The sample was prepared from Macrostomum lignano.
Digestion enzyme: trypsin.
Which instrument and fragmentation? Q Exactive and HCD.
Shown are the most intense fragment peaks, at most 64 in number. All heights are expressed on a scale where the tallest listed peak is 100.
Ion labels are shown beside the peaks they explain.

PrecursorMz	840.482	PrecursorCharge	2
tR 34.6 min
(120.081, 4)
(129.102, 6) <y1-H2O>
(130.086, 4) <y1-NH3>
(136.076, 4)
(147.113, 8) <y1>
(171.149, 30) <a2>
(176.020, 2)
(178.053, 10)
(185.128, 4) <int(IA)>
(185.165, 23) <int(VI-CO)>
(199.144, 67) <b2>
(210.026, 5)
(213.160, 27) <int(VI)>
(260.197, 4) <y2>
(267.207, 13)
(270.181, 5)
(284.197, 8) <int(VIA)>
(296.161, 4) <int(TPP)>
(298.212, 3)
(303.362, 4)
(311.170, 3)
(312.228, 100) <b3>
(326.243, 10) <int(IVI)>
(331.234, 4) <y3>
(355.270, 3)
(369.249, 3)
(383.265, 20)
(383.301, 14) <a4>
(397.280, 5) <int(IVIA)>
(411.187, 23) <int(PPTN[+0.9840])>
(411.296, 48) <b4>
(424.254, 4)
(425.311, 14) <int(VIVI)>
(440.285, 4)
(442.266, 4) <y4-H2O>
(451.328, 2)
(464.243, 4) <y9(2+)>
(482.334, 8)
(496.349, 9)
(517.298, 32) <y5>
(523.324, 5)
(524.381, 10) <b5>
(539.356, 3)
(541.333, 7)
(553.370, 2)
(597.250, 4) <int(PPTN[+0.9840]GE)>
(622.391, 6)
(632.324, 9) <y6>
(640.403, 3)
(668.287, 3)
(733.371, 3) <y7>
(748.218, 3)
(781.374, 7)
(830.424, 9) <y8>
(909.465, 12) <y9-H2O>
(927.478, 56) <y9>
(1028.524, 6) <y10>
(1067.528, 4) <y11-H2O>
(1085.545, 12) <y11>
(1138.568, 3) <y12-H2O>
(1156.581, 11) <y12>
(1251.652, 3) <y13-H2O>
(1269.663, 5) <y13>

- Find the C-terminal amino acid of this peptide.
  K, that is, lysine.

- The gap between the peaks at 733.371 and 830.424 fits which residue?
  It works out to 97.053, which fits proline (P) (residue mass 97.053).

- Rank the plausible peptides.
  VVIVIAGTPPTN[+0.9840]GEAIK [0.99]

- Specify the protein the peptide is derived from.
  VWFA domain-containing protein (A0A1I8G8D6), residues 3802 to 3818 (other genes whose proteins hold it: 2).

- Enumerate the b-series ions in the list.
  b2, b3, b4 and b5.